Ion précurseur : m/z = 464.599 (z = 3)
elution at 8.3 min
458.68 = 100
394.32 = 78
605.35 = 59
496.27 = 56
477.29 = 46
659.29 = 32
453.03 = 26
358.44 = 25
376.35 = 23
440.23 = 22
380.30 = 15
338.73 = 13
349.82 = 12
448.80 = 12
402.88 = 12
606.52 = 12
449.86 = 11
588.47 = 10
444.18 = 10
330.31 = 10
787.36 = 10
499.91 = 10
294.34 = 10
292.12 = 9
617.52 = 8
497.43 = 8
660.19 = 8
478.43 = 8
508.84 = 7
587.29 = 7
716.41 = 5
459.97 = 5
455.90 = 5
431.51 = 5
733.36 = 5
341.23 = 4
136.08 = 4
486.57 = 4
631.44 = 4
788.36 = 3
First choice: (+229.16)-EHYQQTK(+229.16) (confident)
Explained intensity: 59% | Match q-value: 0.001 | Source protein: Aldehyde dehydrogenase B (aldB, P37685) | Position in protein: 492-498 | Protein's organism: Escherichia coli | Peptide ends: one end was not made by the enzyme | Order taken from the database: E1-H2
Peak annotations:
394.32 → b4++
605.35 → y3
496.27 → b2
477.29 → y2
659.29 → b3
376.35 → y1
440.23 → y5-NH3++ or y5-H2O++
448.80 → y5++
606.52 → y3 M+1
330.31 → b3++
787.36 → b4
499.91 → b6-H2O++
497.43 → b2 M+1
660.19 → b3 M+1
478.43 → y2 M+1
587.29 → y3-H2O
716.41 → y4-NH3
733.36 → y4
136.08 → imm Y
631.44 → a3
788.36 → b4 M+1

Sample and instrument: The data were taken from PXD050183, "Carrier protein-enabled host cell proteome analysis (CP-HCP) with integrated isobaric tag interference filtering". Taxon: Escherichia coli. Protein digestion was performed with trypsin. How were the spectra acquired? On Orbitrap Fusion, using CID. Fragment tolerance: 0.5 m/z.